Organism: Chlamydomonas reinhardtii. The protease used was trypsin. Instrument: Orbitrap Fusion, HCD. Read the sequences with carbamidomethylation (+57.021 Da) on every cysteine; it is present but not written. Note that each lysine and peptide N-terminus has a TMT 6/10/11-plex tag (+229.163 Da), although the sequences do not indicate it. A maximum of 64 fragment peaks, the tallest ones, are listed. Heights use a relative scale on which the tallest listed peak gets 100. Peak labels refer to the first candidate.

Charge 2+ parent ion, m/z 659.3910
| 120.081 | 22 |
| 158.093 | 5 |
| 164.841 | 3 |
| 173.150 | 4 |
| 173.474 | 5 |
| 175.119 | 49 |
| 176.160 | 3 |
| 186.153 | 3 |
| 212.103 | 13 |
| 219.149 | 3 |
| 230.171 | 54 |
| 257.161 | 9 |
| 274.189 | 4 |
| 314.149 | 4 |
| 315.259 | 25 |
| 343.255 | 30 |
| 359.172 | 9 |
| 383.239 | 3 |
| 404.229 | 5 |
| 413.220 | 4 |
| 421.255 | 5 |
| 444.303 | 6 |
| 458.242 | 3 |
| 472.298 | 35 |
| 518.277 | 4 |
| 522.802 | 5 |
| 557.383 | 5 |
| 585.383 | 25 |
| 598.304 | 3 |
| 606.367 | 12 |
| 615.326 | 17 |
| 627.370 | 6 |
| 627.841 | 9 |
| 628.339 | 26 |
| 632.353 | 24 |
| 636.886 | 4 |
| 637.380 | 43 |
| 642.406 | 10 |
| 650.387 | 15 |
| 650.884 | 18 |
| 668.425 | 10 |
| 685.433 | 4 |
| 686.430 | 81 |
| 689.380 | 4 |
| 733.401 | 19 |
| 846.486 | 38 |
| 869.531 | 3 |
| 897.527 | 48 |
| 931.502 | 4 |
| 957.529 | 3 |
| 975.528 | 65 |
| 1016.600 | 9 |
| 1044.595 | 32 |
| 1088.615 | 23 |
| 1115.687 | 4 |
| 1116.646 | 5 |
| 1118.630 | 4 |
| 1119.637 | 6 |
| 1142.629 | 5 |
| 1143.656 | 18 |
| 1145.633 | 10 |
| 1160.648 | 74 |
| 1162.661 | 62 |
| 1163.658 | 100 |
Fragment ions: 175.119 [y1] | 274.189 [y2] | 421.255 [y3] | 632.353 [y5] | 733.401 [y6] | 846.486 [y7] | 975.528 [y8] | 343.255 [b1] | 472.298 [b2] | 585.383 [b3] | 686.430 [b4] | 897.527 [b6] | 1044.595 [b7] | 1143.656 [b8] | 158.093 [y1-NH3] | 257.161 [y2-NH3] | 404.229 [y3-NH3] | 518.277 [y4-NH3] | 615.326 [y5-NH3] | 668.425 [b4-H2O] | 315.259 [a1] | 444.303 [a2] | 557.383 [a3] | 869.531 [a6] | 1016.600 [a7] | 650.387 [prec-H2O++] | 650.884 [prec-NH3++] | 212.103 [internal PN] | 359.172 [internal PNF] | 458.242 [internal PNFV] | 120.081 [Imm-F] | 230.171 [cleaved tag]
Ranking:
1. IELTPNFVR (99%)
Modified residues: only the fixed ones; Formula: C58[13C]4H101N14[15N]O16; Matched intensity: 61%; Cleavages seen: 7 of 8; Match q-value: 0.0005; Protein match: Phosphatase PP2A regulatory subunit A/Splicing factor 3B subunit 1-like HEAT repeat domain-containing protein (CHLRE_11g477300v5, A0A2K3D8G0); Location: 278-286; Taxon: Chlamydomonas reinhardtii